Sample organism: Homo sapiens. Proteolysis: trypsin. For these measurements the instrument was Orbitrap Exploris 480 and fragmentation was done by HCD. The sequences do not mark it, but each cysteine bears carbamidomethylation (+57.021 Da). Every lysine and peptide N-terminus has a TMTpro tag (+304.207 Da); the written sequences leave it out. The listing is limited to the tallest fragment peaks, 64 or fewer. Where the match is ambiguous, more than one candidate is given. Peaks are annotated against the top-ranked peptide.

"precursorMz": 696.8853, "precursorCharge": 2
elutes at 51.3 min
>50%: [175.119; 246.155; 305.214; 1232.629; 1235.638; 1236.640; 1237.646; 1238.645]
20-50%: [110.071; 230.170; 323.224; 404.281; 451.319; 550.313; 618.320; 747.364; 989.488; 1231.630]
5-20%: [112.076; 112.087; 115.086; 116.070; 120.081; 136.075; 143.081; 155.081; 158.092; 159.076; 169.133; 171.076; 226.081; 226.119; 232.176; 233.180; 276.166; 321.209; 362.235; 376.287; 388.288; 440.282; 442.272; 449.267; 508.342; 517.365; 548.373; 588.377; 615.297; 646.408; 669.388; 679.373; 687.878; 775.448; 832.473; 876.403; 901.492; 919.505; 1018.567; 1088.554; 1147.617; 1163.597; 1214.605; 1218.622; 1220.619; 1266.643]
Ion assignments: 175.12 = y1+, 305.21 = whole tag, 246.16 = y2+, 989.49 = y9+, 404.28 = b1+, 618.32 = y6+, 747.36 = y7+, 376.29 = a1+, 919.51 = b6+, 646.41 = b3+, 517.37 = b2+, 1147.62 = b8+, 158.09 = y1-NH3+, 901.49 = b6-H2O+, 876.40 = y8+, 687.88 = parent-H2O++, 112.09 = R-NH3 immonium, 1018.57 = b7+, 832.47 = b5+, 775.45 = b4+
Top candidate: VLEEGSVEAR (almost certain, 99%)
Modifications: only the fixed ones; Monoisotopic mass: 1391.7581 Da; Bonds covered: 9 of 9; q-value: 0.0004; Neutral mass: 1391.756 Da; Order taken from the database: none